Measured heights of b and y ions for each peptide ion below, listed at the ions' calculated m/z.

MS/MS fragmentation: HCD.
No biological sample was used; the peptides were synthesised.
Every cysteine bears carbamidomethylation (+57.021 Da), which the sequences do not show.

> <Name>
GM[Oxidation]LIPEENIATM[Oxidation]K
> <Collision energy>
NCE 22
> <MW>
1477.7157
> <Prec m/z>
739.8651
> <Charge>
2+
m/e;RA;annotation
147.113;1;y1
205.064;10;b2
294.148;1;y2
318.148;49;b3
395.196;2;y3
431.232;38;b4
466.233;2;y4
524.753;7;y9 2+
528.285;1;b5
579.317;1;y5
581.295;2;y10 2+
637.837;1;y11 2+
657.328;1;b6
693.360;1;y6
711.354;1;y12 2+
786.370;1;b7
822.403;1;y7
900.413;1;b8
951.445;1;y8
1013.497;1;b9
1048.498;100;y9
1084.534;1;b10
1161.582;4;y10
1185.582;1;b11
1274.666;3;y11
1332.617;1;b12

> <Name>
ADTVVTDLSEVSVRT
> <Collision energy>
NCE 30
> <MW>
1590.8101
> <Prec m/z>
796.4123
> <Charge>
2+
m/e;RA;annotation
120.066;1;y1
187.071;8;b2
276.167;14;y2
288.119;60;b3
375.235;7;y3
387.187;48;b4
462.267;32;y4
486.256;13;b5
561.336;16;y5
587.304;4;b6
690.378;14;y6
702.330;3;b7
777.410;43;y7
815.415;3;b8
890.494;28;y8
902.447;1;b9
1005.521;35;y9
1031.489;1;b10
1106.569;100;y10
1205.637;63;y11
1304.706;6;y12
1405.753;1;y13

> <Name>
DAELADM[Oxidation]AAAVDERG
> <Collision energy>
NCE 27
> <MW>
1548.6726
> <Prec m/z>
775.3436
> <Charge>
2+
m/e;RA;annotation
187.071;36;b2
232.140;7;y2
316.114;100;b3
361.183;39;y3
429.198;32;b4
468.216;2;y9 2+
476.210;54;y4
500.235;16;b5
525.730;4;y10 2+
561.248;3;y11 2+
575.278;28;y5
615.262;7;b6
617.790;15;y12 2+
646.315;46;y6
682.312;4;y13 2+
717.353;44;y7
737.828;1;b14 2+
762.297;7;b7
788.390;33;y8
833.335;9;b8
904.372;9;b9
935.425;19;y9
975.409;7;b10
1050.452;53;y10
1074.477;3;b11
1121.489;60;y11
1234.573;13;y12
1363.616;1;y13

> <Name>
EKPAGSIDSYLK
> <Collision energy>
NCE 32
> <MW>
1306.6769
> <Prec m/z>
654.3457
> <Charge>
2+
m/e;RA;annotation
147.113;20;y1
258.145;7;b2
260.197;10;y2
355.198;2;b3
423.260;2;y3
426.235;8;b4
510.292;6;y4
525.777;91;y10 2+
589.824;9;y11 2+
625.319;13;y5
738.403;8;y6
798.399;3;b8
825.435;9;y7
882.457;39;y8
953.494;32;y9
1050.547;100;y10
1161.579;2;b11

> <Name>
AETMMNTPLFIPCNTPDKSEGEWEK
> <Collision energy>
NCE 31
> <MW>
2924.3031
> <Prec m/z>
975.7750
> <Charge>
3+
m/e;RA;annotation
147.113;16;y1
201.087;49;b2
302.135;75;b3
433.175;14;b4
462.235;16;y3
602.778;8;y10 2+
648.299;14;y5
777.341;7;y6
779.306;10;b7
790.338;11;y13 2+
838.865;100;y14 2+
864.373;16;y7
895.407;28;y15 2+
968.941;9;y16 2+
989.443;6;b9
992.468;22;y8
1074.009;35;y18 2+
1181.555;9;y20 2+
1204.548;56;y10
1249.596;21;b11
1419.639;9;y12
1676.722;93;y14

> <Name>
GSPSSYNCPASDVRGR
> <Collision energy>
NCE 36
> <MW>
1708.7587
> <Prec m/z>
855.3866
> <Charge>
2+
m/e;RA;annotation
175.119;22;y1
232.140;34;y2
487.310;100;y4
566.270;15;y10 2+
691.318;14;y12 2+
783.360;81;y14 2+
857.459;36;y8
1017.489;17;y9
1131.532;10;y10

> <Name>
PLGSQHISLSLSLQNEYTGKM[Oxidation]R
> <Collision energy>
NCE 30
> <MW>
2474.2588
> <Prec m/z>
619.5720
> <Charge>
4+
m/e;RA;annotation
175.119;37;y1
211.144;51;b2
268.166;16;b3
304.663;8;y5 2+
310.661;100;b6 2+
322.154;10;y2
367.203;54;b7 2+
386.195;13;y6 2+
410.719;53;b8 2+
450.249;10;y3
450.716;10;y7 2+
467.261;11;b9 2+
483.256;27;b5
507.271;28;y4
507.737;20;y8 2+
510.777;27;b10 2+
567.319;18;b11 2+
571.767;21;y9 2+
608.318;59;y5
610.835;58;b12 2+
628.309;28;y10 2+
665.011;11;y17 3+
671.825;54;y11 2+
728.367;37;y12 2+
731.407;16;b14 2+
733.399;18;b7
736.707;9;y19 3+
755.715;73;y20 3+
771.382;51;y6
771.883;46;y13 2+
793.409;65;y21 3+
820.431;16;b8
828.425;30;y14 2+
871.941;87;y15 2+
900.424;19;y7
928.483;21;y16 2+
1014.467;31;y8
1142.526;12;y9

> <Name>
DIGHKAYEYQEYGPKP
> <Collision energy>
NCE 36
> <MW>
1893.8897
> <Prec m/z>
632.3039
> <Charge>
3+
m/e;RA;annotation
116.071;100;y1
229.118;24;b2
244.166;10;y2
341.218;7;y3
398.240;32;y4
423.199;19;b4
551.294;12;b5
561.303;29;y5
603.283;8;b10 2+
622.331;15;b6
690.346;28;y6
785.394;14;b7
818.404;18;y7
833.897;10;y14 2+
914.437;21;b8
981.468;19;y8
1077.500;8;b9
1344.611;7;y11

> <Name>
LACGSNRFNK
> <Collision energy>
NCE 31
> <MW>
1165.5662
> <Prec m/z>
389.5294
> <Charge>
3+
m/e;RA;annotation
147.113;35;y1
185.128;20;b2
261.156;10;y2
408.224;8;y3
411.714;22;y7 2+
491.730;100;y8 2+
527.248;59;y9 2+
678.368;11;y5
765.400;15;y6
822.422;74;y7

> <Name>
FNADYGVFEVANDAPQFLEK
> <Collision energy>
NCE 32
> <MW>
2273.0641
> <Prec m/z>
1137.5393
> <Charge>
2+
m/e;RA;annotation
147.113;9;y1
262.119;46;b2
276.155;11;y2
333.156;16;b3
389.239;13;y3
448.183;27;b4
536.308;20;y4
611.246;7;b5
616.320;8;y11 2+
664.366;4;y5
668.267;9;b6
761.419;100;y6
767.336;15;b7
832.456;39;y7
914.404;3;b8
947.483;13;y8
1043.447;2;b9
1061.526;20;y9
1132.563;37;y10
1142.515;2;b10
1231.632;15;y11
1360.674;14;y12
1507.743;23;y13
1663.833;6;y15